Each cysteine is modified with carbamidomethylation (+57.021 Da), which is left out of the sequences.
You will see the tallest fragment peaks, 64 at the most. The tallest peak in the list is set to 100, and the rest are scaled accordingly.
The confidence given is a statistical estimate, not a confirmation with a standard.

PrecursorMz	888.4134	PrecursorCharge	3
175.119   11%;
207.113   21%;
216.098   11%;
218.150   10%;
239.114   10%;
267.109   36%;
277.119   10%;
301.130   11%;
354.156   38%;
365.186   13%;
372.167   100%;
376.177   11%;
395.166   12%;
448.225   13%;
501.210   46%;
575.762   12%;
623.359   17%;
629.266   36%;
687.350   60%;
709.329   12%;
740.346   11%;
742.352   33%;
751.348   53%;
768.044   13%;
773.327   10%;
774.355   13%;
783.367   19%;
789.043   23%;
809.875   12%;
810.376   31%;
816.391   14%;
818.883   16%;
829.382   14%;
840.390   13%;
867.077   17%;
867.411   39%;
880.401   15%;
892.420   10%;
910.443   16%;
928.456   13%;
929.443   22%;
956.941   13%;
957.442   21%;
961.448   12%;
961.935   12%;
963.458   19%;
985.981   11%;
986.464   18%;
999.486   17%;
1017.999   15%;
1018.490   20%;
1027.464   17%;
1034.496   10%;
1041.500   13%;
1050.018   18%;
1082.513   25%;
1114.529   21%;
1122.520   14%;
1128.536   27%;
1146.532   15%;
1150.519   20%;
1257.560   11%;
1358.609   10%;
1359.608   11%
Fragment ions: y2 +AK at 218.150; y18²⁺ at 961.448; y21²⁺ +EQL at 1146.532; y22³⁺ +H at 810.376; b3 +AYH at 372.167; b4 +E at 501.210; b5 +Q at 629.266; b6 +L at 742.352; b7 +S at 829.382; b8 +V at 928.456; b9 +A at 999.486; b10 +E[Cation:Na] at 1150.519; b10²⁺ at 575.762; b14²⁺ at 783.367; b3-H2O at 354.156; b8-H2O at 910.443; b14-H2O²⁺ at 774.355; a2 at 207.113; a10 at 1122.520; HEQ internal at 395.166
Top hit: AYHEQLSVAEITNSSFEPASMMAK plus a sodium ion in place of a proton (+21.982 Da), site not determined [low]

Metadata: Protease for the digest: trypsin. Instrument | Q Exactive.